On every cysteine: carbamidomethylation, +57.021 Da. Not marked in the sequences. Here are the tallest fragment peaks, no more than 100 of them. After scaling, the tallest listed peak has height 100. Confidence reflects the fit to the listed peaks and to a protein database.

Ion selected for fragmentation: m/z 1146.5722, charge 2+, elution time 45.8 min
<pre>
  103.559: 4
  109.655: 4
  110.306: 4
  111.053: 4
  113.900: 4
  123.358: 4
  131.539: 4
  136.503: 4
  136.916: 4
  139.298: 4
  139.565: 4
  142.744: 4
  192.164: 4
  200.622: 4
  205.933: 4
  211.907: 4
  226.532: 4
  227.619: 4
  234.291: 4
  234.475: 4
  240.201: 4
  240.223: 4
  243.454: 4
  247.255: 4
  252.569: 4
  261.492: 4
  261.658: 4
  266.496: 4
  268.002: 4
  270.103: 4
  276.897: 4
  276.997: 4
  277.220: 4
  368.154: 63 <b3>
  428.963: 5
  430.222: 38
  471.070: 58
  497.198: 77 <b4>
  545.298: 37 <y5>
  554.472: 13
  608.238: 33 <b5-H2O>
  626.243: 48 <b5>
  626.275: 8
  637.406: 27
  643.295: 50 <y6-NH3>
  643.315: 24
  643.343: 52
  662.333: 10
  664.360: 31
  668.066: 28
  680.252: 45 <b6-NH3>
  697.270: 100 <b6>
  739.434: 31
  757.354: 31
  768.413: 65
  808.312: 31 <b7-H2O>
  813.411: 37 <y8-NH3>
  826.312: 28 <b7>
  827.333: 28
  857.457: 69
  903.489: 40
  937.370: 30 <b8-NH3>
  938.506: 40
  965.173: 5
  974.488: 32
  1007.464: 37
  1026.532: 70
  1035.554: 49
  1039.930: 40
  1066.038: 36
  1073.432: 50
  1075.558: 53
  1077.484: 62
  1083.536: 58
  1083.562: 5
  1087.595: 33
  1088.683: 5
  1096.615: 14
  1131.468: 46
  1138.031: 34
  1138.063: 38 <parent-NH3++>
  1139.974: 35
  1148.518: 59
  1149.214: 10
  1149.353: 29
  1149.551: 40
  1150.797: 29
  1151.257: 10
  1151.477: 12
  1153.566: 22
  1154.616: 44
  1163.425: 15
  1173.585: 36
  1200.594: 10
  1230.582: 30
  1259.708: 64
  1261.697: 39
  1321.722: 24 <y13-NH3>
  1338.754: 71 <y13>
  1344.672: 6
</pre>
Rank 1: [Gln->pyro-Glu]-QQQEEAEKPLQVAAVDSSVPR
Probability: 90%
Bond coverage: 7 of 20; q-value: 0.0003; Protein match: Myeloid differentiation primary response protein MyD88 (MYD88, Q99836); Position in protein: 120-140; Taxon: Homo sapiens; Neutral mass: 2291.130 Da

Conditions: Sample from Homo sapiens. Proteins were subjected to digestion with trypsin. Data acquired on autoflex.